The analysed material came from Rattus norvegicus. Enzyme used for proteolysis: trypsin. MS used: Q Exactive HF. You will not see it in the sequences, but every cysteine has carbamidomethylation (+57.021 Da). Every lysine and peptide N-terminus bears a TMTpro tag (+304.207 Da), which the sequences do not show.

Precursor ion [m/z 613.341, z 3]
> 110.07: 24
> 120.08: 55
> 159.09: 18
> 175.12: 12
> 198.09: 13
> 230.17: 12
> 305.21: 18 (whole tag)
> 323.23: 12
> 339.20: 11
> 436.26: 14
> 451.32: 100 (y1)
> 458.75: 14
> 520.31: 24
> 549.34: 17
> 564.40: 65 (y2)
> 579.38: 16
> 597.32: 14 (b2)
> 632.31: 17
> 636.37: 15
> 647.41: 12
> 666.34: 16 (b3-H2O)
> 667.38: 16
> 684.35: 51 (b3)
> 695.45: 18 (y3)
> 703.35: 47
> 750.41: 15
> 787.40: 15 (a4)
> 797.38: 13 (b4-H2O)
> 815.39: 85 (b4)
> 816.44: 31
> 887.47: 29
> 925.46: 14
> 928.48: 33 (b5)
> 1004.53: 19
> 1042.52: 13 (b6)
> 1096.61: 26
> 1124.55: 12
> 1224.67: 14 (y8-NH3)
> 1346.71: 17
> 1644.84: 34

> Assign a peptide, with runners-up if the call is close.
YESMINTMLK (0.99)

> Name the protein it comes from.
ARFGEF family member 3 (Arfgef3, A0A8I5ZMK5), residues 1550 to 1559; the same sequence is also encoded elsewhere (other genes: 1).

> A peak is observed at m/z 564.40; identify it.
That's y2 at m/z 564.40, in other words the last 2 residues (LK), charge 1+.